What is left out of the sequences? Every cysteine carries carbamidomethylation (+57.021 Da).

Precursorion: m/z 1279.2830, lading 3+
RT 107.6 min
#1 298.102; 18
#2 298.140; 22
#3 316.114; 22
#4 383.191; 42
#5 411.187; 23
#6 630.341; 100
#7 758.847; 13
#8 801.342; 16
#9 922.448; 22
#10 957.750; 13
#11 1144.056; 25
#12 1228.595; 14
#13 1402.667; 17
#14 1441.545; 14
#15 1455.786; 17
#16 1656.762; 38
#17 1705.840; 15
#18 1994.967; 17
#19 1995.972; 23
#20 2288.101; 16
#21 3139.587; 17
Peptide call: EEGIENFDVYAIK[+42.0106]PGHPLQPDFFLDEYPEAVSK
Match probability: 60%
Precursor neutral mass: 3834.827 Da
Identified fragments: y6+ = 630.341; y8+ = 922.448; y14+ = 1656.762; y17+ = 1994.967; y21++ = 1228.595; b3+ = 316.114; b3-H2O+ = 298.102; b4-H2O+ = 411.187; b7-H2O+ = 801.342; internal PEA = 298.140; y17+ iso1 = 1995.972

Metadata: The biological source of the sample is Homo sapiens. Recorded for this sample: strain: SGBS; material: differentiating adipocytes (cells); treatment: adipogenic differentiation; extract: acetyl-lysine immunoaffinity enriched peptides. Proteolysis was carried out with trypsin. Source instrument: Q Exactive HF.